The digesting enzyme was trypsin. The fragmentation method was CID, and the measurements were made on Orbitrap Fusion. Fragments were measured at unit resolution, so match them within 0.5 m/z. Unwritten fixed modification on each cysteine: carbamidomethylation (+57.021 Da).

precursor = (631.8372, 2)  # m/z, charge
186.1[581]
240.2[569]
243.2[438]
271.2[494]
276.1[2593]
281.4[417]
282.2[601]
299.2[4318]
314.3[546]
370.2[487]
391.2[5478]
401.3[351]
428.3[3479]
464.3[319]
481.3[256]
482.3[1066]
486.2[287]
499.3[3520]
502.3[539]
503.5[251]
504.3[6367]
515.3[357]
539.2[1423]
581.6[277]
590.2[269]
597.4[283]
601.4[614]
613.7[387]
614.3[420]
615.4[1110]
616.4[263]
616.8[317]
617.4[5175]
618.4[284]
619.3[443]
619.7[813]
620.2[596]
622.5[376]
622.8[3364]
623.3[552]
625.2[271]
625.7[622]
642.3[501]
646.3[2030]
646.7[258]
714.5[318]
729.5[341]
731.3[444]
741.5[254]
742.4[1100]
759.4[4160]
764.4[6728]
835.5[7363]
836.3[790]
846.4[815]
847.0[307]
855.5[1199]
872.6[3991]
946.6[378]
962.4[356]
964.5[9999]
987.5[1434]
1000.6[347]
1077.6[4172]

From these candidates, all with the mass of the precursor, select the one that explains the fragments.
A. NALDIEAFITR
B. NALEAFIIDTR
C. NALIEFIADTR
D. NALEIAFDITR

Selected: B, NALEAFIIDTR. For the b and y ions, the match counts are 8 for A, 18 for B, 10 for C and 12 for D.

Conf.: secure
Peak assignments: {"276.1": "y2", "391.2": "y3", "504.3": "y4", "617.4": "y5", "764.4": "y6", "835.5": "y7", "964.5": "y8", "1077.6": "y9", "539.2": "y9++", "186.1": "b2", "299.2": "b3", "428.3": "b4", "499.3": "b5", "646.3": "b6", "759.4": "b7", "872.6": "b8", "987.5": "b9", "486.2": "y4-H2O", "946.6": "y8-H2O", "282.2": "b3-NH3", "481.3": "b5-H2O", "482.3": "b5-NH3", "742.4": "b7-NH3", "855.5": "b8-NH3", "271.2": "a3", "622.8": "precursor-H2O++", "618.4": "y5 13C"}